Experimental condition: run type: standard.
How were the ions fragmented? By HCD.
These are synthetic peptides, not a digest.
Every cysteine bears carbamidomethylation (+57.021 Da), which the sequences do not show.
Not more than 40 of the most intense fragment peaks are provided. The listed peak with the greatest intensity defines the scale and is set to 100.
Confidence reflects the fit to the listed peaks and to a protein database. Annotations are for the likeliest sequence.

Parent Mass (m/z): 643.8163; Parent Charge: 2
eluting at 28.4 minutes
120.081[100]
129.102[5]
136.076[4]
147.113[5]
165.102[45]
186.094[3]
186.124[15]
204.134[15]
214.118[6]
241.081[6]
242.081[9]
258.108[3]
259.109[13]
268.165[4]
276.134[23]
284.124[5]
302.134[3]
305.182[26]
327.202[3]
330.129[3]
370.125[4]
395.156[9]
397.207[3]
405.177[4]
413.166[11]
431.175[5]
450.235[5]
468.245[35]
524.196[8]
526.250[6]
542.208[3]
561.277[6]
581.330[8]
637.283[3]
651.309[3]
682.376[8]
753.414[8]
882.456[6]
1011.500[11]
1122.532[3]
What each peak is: 147.113 y1 +K, 204.134 y2 +G, 305.182 y3 +T, 468.245 y4 +Y, 581.330 y5 +I, 682.376 y6 +T, 753.414 y7 +A, 882.456 y8 +E, 1011.500 y9 +E, 276.134 b2 +FQ, 405.177 b3 +E, 129.102 y1-H2O, 186.124 y2-H2O, 450.235 y4-H2O, 561.277 y10-H2O^2, 259.109 b2-NH3, 258.108 internal-QE, 284.124 internal-EAT-H2O, 302.134 internal-EAT, 330.129 internal-EEA, 431.175 internal-EEAT, 120.081 imm F, 136.076 imm Y
Plausible peptides:
1) FQEEATIYTGK (very strong)
Modified residues: none; Theoretical neutral mass: 1285.6190 Da; Share of listed intensity explained: 71%; Precursor neutral mass: 1285.618 Da; Order not fixed by the main ion series: F1-Q2